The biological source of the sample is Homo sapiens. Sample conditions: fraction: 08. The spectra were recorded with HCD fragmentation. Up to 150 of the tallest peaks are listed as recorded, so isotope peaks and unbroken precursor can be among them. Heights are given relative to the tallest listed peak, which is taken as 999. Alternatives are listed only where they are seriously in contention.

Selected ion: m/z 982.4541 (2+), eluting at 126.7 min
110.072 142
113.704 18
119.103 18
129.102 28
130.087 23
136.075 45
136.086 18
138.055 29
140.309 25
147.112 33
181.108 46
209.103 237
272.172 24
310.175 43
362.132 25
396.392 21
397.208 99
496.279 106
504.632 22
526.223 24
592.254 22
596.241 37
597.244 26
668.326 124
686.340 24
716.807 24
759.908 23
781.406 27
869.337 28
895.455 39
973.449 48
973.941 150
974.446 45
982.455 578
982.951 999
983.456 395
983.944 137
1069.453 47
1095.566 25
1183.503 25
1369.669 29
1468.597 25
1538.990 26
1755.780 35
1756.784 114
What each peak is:
ion	m/z
parent++ iso1	982.951
parent++	982.455
parent++ iso2	983.456
b2	209.103
parent-NH3++	973.941
immonium H	110.072
y6	668.326
y4	496.279
y3	397.208
parent-H2O++	973.449
b12	1069.453
a2	181.108
parent-NH3++ iso1	974.446
immonium Y	136.075
y2	310.175
y8	895.455
b7	596.241
y18	1755.780
y1	147.112
b10	869.337
y1-H2O	129.102
y7	781.406
b7 iso1	597.244
b13	1183.503
y10	1095.566
b12-H2O++	526.223
y1-NH3	130.087
b13++	592.254
Candidate: HAGSGADTGDTVNIGDVSYK, 99%
Mods: none
Formula: C81H126N24O33
Calculated monoisotopic mass: 1962.8919 Da
Precursor mass error: +0.9 ppm
Share of listed intensity explained: 85%
Cleavages seen: 10 of 19
Protein match: von Willebrand factor A domain-containing protein 8 (VWA8, A3KMH1)
Observed mass: 1962.894 Da